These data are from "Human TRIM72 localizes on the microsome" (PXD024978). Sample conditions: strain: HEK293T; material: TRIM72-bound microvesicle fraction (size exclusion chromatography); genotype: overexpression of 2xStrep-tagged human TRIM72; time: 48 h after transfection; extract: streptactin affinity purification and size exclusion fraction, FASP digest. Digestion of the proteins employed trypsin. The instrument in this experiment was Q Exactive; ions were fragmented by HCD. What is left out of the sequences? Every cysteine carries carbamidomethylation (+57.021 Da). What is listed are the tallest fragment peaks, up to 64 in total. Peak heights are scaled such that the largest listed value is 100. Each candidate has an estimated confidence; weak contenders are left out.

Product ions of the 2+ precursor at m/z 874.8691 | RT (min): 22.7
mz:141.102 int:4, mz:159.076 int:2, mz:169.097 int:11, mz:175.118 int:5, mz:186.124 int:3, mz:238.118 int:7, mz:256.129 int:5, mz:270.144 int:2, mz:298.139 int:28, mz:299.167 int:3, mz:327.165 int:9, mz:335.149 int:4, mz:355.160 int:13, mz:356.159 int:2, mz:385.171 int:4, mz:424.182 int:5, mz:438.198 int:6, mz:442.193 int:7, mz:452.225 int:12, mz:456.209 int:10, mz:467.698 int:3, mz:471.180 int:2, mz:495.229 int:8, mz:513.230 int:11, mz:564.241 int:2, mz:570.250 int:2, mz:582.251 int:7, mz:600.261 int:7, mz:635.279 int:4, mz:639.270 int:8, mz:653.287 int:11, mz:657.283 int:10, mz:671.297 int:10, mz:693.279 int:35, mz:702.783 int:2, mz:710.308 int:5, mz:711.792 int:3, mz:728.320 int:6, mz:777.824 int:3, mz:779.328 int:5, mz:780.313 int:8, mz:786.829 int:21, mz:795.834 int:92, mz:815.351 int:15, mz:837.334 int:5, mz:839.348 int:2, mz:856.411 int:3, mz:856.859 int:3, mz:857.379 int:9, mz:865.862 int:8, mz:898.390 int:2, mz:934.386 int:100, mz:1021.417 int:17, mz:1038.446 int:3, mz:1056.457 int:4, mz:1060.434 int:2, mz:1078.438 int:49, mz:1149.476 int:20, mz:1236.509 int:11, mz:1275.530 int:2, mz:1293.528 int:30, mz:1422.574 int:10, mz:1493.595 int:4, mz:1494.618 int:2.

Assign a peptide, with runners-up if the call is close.
1) ASPAEGSAGSPGSPTCCR, 0.99

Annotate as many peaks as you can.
{"y(1)": 175.12, "y(2)": 335.15, "y(5)": 693.28, "y(6)": 780.31, "y(7)": 837.33, "y(8)": 934.39, "y(9)": 1021.42, "y(10)": 1078.44, "y(11)": 1149.48, "y(12)": 1236.51, "y(13)": 1293.53, "y(14)": 1422.57, "y(14)++": 711.79, "y(15)": 1493.60, "y(16)++": 795.83, "y(17)++": 839.35, "b(2)": 159.08, "b(3)": 256.13, "b(4)": 327.17, "b(5)": 456.21, "b(6)": 513.23, "b(7)": 600.26, "b(8)": 671.30, "b(9)": 728.32, "b(10)": 815.35, "b(13)": 1056.46, "y(10)-H2O": 1060.43, "y(13)-H2O": 1275.53, "y(14)-H2O++": 702.78, "y(16)-H2O++": 786.83, "b(3)-H2O": 238.12, "b(5)-H2O": 438.20, "b(7)-H2O": 582.25, "b(8)-H2O": 653.29, "b(9)-H2O": 710.31, "b(13)-H2O": 1038.45, "prec-H2O++": 865.86, "int PA-CO": 141.10, "int PA": 169.10, "int PAE": 298.14, "int PAEG": 355.16, "int SPAE": 385.17, "int PAEGS": 442.19}

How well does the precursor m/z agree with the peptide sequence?
By calculation the m/z is 874.8700, which means an error of -1.0 ppm.

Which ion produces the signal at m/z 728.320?
The ion observed at m/z 728.320 is b(9). It represents the first 9 residues (ASPAEGSAG), charge 1+.